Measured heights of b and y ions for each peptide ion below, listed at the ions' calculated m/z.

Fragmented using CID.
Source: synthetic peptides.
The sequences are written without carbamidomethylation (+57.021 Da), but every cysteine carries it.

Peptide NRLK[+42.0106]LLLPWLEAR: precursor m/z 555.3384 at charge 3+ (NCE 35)
mass=246.156, height=2 = y2
mass=334.216, height=1 = b5 2+
mass=375.199, height=4 = y3
mass=386.211, height=69 = y6 2+
mass=390.758, height=15 = b6 2+
mass=442.753, height=7 = y7 2+
mass=447.300, height=100 = b7 2+
mass=488.283, height=4 = y4
mass=495.827, height=5 = b8 2+
mass=499.295, height=2 = y8 2+
mass=588.866, height=3 = b9 2+
mass=645.408, height=7 = b10 2+
mass=667.425, height=3 = b5
mass=674.362, height=3 = y5
mass=709.930, height=3 = b11 2+
mass=745.448, height=2 = b12 2+
mass=771.415, height=66 = y6
mass=780.509, height=12 = b6
mass=884.499, height=4 = y7
mass=893.593, height=31 = b7

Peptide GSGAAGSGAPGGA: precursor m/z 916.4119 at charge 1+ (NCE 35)
mass=301.151, height=27 = y4
mass=372.188, height=4 = y5
mass=401.178, height=12 = b6
mass=545.231, height=8 = b8
mass=573.263, height=12 = y8
mass=616.269, height=100 = b9
mass=644.300, height=8 = y9
mass=713.321, height=8 = b10
mass=770.343, height=19 = b11
mass=827.364, height=19 = b12
mass=859.390, height=4 = y12

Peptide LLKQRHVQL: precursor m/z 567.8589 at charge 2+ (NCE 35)
mass=227.175, height=2 = b2
mass=242.168, height=18 = b4 2+
mass=260.160, height=7 = y2
mass=355.270, height=1 = b3
mass=359.229, height=3 = y3
mass=390.727, height=1 = y6 2+
mass=438.282, height=14 = b7 2+
mass=454.775, height=58 = y7 2+
mass=483.329, height=5 = b4
mass=496.288, height=5 = y4
mass=502.312, height=100 = b8 2+
mass=511.317, height=55 = y8 2+
mass=639.430, height=7 = b5
mass=652.389, height=11 = y5
mass=776.489, height=16 = b6
mass=780.448, height=25 = y6
mass=875.557, height=42 = b7
mass=908.542, height=12 = y7

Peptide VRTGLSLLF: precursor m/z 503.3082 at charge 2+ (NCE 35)
mass=166.086, height=18 = y1
mass=256.177, height=3 = b2
mass=279.170, height=16 = y2
mass=364.227, height=14 = b7 2+
mass=392.254, height=2 = y3
mass=420.769, height=100 = b8 2+
mass=479.286, height=4 = y4
mass=527.330, height=7 = b5
mass=614.362, height=4 = b6
mass=727.446, height=47 = b7
mass=750.440, height=4 = y7
mass=840.530, height=60 = b8

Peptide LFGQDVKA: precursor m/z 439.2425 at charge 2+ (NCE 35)
mass=218.150, height=6 = y2
mass=261.160, height=30 = b2
mass=317.218, height=19 = y3
mass=318.181, height=4 = b3
mass=382.701, height=5 = y7 2+
mass=394.719, height=8 = b7 2+
mass=432.245, height=4 = y4
mass=446.240, height=1 = b4
mass=560.304, height=3 = y5
mass=561.267, height=18 = b5
mass=617.325, height=100 = y6
mass=660.335, height=11 = b6
mass=764.394, height=11 = y7
mass=788.430, height=1 = b7

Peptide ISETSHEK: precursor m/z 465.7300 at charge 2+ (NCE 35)
mass=147.113, height=9 = y1
mass=201.123, height=26 = b2
mass=276.155, height=9 = y2
mass=328.156, height=1 = b6 2+
mass=330.166, height=6 = b3
mass=365.672, height=17 = y6 2+
mass=392.677, height=3 = b7 2+
mass=409.188, height=90 = y7 2+
mass=413.214, height=10 = y3
mass=431.214, height=6 = b4
mass=500.246, height=17 = y4
mass=601.294, height=46 = y5
mass=655.305, height=17 = b6
mass=730.337, height=100 = y6
mass=784.347, height=16 = b7
mass=817.369, height=85 = y7

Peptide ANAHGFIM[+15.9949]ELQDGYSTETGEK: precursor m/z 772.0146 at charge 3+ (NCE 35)
mass=333.177, height=7 = y3
mass=394.183, height=2 = b4
mass=429.700, height=3 = b8 2+
mass=434.225, height=14 = y4
mass=451.205, height=1 = b5
mass=457.709, height=1 = y8 2+
mass=486.219, height=4 = y9 2+
mass=494.221, height=31 = b9 2+
mass=543.733, height=4 = y10 2+
mass=550.763, height=62 = b10 2+
mass=563.267, height=14 = y5
mass=598.273, height=18 = b6
mass=607.762, height=23 = y11 2+
mass=614.793, height=76 = b11 2+
mass=664.315, height=55 = y6
mass=672.306, height=55 = b12 2+
mass=700.817, height=52 = b13 2+
mass=711.357, height=20 = b7
mass=728.826, height=5 = y13 2+
mass=751.347, height=100 = y7
mass=782.348, height=30 = b14 2+
mass=802.343, height=11 = y14 2+
mass=825.865, height=37 = b15 2+
mass=858.393, height=20 = b8
mass=876.388, height=9 = b16 2+
mass=914.410, height=35 = y8
mass=932.419, height=12 = y16 2+
mass=940.910, height=27 = b17 2+
mass=960.930, height=2 = y17 2+
mass=971.432, height=64 = y9
mass=987.435, height=32 = b9
mass=991.433, height=22 = b18 2+
mass=1019.944, height=3 = b19 2+
mass=1029.460, height=3 = y18 2+
mass=1064.978, height=5 = y19 2+
mass=1084.465, height=33 = b20 2+
mass=1086.459, height=80 = y10
mass=1100.519, height=33 = b10
mass=1214.517, height=43 = y11
mass=1228.578, height=5 = b11
mass=1327.601, height=2 = y12
mass=1343.605, height=2 = b12
mass=1400.626, height=1 = b13

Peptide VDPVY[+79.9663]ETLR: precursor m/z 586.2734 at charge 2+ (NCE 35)
mass=288.203, height=1 = y2
mass=479.226, height=100 = y7 2+
mass=536.739, height=2 = y8 2+
mass=761.323, height=3 = y5
mass=957.444, height=4 = y7
mass=997.428, height=2 = b8

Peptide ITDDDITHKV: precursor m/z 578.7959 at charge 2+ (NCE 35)
mass=215.139, height=20 = b2
mass=246.181, height=14 = y2
mass=330.166, height=7 = b3
mass=356.703, height=48 = y6 2+
mass=383.240, height=15 = y3
mass=414.217, height=8 = y7 2+
mass=445.193, height=9 = b4
mass=456.209, height=1 = b8 2+
mass=471.730, height=39 = y8 2+
mass=484.288, height=25 = y4
mass=520.256, height=34 = b9 2+
mass=522.254, height=100 = y9 2+
mass=560.220, height=30 = b5
mass=597.372, height=15 = y5
mass=673.304, height=7 = b6
mass=712.399, height=17 = y6
mass=774.352, height=3 = b7
mass=827.426, height=18 = y7
mass=911.411, height=15 = b8
mass=942.453, height=72 = y8
mass=1043.500, height=17 = y9